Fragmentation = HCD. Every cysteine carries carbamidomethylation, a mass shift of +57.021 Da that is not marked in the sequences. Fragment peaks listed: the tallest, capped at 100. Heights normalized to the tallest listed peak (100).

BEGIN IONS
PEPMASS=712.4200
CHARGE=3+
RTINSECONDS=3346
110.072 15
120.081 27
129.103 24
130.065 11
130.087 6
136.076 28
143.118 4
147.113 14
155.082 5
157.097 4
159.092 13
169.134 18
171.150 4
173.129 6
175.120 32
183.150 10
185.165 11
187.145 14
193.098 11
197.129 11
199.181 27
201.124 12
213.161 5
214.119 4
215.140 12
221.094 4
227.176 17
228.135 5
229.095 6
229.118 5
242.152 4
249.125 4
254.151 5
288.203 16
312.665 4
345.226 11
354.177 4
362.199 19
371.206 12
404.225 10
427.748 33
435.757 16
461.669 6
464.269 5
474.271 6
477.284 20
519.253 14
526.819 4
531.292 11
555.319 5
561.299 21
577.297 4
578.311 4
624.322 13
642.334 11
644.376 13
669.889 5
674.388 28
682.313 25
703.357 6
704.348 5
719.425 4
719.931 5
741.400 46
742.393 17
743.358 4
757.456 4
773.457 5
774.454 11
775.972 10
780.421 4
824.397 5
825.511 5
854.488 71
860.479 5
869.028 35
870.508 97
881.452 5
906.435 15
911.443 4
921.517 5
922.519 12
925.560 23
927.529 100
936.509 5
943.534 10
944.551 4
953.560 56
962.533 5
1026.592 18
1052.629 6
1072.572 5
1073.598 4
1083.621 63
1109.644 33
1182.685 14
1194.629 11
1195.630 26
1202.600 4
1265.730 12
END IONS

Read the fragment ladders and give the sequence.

Neutral mass 2134.238 Da (precursor m/z 712.4200, 3+).

Reading the y ions from the C-terminus, with water plus a proton (19.018) as the start:
y1 175.120: +156.102 = R
y2 288.203: +113.083 = L/I
y3 345.226: +57.023 = G
y4 474.271: +129.045 = E
y5 561.299: +87.028 = S
y6 674.388: +113.089 = L/I
y7 773.457: +99.069 = V
y8 870.508: +97.051 = P
y9 927.529: +57.021 = G
y10 1026.592: +99.063 = V
y11 1083.621: +57.029 = G
y12 1182.685: +99.064 = V
From the end of the y ladder to the whole peptide (MH+): 952.56 = an open gap

b series, N-terminal end first, starting from the mass of a proton (1.007):
b(n) 642.334: +641.327 = an open gap
b(n) 741.400: +99.066 = V
b(n) 854.488: +113.088 = L/I
b(n) 953.560: +99.072 = V
b(n) 1052.629: +99.069 = V
b(n) 1109.644: +57.015 = G
b(n) 1265.730: +156.086 = a gap (could be R, or G + V, in either order)

That gives [gap 641.327]VLVVGVGPVLSEGLR; these steps do not settle the rest. Leu and Ile weigh the same, so both are written L.

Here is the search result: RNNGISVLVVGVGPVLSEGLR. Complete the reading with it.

RNNGIS accounts for the 641.327 gap (calc. 641.325).
Total: 2134.222 Da calculated, 2134.238 Da from the precursor.

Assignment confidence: secure
Explained peaks: 129.10 = int(VG-CO); 155.08 = int(GP); 157.10 = int(VG); 169.13 = int(PV-CO); 173.13 = int(IS-CO); 175.12 = y1; 185.17 = int(VL-CO); 193.10 = b3++; 197.13 = int(PV); 201.12 = int(IS); 213.16 = int(VL); 214.12 = int(GVG); 229.10 = int(NN); 254.15 = int(VGP); 288.20 = y2; 312.67 = b6-H2O++; 345.23 = y3; 362.20 = b7-H2O++; 371.21 = b7++; 427.75 = b8++; 435.76 = y8++; 464.27 = y9++; 474.27 = y4; 477.28 = b9++; 526.82 = b10++; 555.32 = b11++; 561.30 = y5; 624.32 = b6-H2O; 642.33 = b6; 674.39 = y6; 741.40 = b7; 773.46 = y7; 854.49 = b8; 870.51 = y8; 925.56 = a9; 927.53 = y9; 953.56 = b9; 1026.59 = y10; 1052.63 = b10; 1083.62 = y11; 1109.64 = b11; 1182.69 = y12; 1265.73 = b13